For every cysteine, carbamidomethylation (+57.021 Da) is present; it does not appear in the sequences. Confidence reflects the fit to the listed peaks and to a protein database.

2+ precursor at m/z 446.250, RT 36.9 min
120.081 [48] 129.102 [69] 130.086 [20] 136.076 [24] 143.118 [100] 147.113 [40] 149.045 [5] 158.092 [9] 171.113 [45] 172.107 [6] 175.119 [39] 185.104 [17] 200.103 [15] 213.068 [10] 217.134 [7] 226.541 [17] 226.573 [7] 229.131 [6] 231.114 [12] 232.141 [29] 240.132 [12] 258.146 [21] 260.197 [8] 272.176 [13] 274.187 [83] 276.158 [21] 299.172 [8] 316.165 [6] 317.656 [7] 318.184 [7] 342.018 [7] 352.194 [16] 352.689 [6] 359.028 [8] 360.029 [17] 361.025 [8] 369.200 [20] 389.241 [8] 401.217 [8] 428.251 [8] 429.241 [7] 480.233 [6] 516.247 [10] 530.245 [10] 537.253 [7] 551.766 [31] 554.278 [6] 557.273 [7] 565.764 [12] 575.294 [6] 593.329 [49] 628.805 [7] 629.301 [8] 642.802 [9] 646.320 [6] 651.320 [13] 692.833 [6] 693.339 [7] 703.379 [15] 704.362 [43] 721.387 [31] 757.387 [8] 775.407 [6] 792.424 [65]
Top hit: VAQFGLEK (prob. 0.99)
Modifications: none
Formula: C41H66N10O12
Matched intensity: 53%
Taxon: Fervidobacterium pennivorans
Neutral mass: 890.485 Da
Residues the ladder does not order: F4-G5
Explained peaks: a2 = 143.118, y1-18 = 129.102, y7 = 792.424, y5 = 593.329, immonium F = 120.081, b2 = 171.113, y6-17 = 704.362, y1 = 147.113, y6 = 721.387, y2-18 = 258.146, y2 = 276.158, y1-17 = 130.086, y6-18(2+) = 352.194, y6-18 = 703.379, internal AQ = 200.103, y4-18 = 428.251, y3 = 389.241, b3 = 299.172, internal AQ-28 = 172.107

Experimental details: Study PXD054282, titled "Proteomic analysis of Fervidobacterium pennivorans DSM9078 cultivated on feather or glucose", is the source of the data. The sample originates from Fervidobacterium pennivorans DSM 9078. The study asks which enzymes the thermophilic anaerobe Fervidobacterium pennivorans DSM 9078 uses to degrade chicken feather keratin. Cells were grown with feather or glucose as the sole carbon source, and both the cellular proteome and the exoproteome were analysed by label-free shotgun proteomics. Digestion was done with trypsin. The mass spectrometer used for acquisition was Orbitrap Exploris 480.